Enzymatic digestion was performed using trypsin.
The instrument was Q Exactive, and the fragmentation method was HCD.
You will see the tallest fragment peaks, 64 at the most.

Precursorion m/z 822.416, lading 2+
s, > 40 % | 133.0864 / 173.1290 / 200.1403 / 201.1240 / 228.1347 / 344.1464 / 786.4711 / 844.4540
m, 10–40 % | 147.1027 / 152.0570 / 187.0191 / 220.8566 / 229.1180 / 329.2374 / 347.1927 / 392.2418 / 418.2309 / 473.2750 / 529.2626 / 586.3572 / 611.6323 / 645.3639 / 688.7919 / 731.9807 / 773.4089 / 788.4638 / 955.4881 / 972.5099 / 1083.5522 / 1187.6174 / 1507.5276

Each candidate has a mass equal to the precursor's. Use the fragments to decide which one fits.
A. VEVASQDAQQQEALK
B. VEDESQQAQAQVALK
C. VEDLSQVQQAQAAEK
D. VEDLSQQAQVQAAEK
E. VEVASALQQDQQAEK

D, sequence VEDLSQQAQVQAAEK.

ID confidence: 0.99
Labelled peaks: 347.1927 y3, 418.2309 y4, 645.3639 y6, 773.4089 y7, 844.4540 y8, 972.5099 y9, 1187.6174 y11, 229.1180 b2, 344.1464 b3, 529.2626 y5-NH3, 955.4881 y9-NH3, 1083.5522 y10-NH3, 201.1240 a2, 200.1403 internal-QV-CO, 228.1347 internal-QV